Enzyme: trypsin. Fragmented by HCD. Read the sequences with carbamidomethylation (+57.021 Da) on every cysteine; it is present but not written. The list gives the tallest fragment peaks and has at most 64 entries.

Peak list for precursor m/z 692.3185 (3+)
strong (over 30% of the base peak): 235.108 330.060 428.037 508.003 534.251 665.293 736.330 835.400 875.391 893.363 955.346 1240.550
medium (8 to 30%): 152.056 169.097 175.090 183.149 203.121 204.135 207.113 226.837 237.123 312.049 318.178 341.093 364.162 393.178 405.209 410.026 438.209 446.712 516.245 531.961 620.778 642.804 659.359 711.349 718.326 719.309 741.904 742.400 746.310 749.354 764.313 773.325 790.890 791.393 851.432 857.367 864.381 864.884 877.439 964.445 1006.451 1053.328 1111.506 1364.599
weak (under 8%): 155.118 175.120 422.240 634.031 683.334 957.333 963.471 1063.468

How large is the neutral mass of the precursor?
Neutral mass: 2073.934 Da; formula: (m/z − 1.00728) × 3.

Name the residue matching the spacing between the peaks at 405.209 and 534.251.
Observed 129.042, residue mass 129.043, matched to glutamate (E).

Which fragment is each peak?
204.14: y(2), 207.11: a(2), 235.11: b(2), 318.18: y(3), 364.16: internal PHE, 405.21: y(4), 516.25: y(5)-H2O, 534.25: y(5), 620.78: b(11)(2+), 665.29: y(6), 711.35: b(6), 718.33: y(7)-H2O, 719.31: y(7)-NH3, 736.33: y(7), 835.40: y(8), 864.38: y(16)(2+), 864.88: y(16)(2+)+i, 964.45: y(9), 1111.51: b(10), 1240.55: b(11), 1364.60: y(13)

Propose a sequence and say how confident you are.
YAIPHEPSSEEVAMESNGK (99%)

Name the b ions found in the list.
b2, b6, b10 and b11.

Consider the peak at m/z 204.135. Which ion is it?
The ion y(2) gives the peak at m/z 204.135; it corresponds to the last 2 residues (GK), charge 1+.

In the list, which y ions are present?
y2, y3, y4, y5, y6, y7, y8, y9, y13 and y16.

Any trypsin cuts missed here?
None present.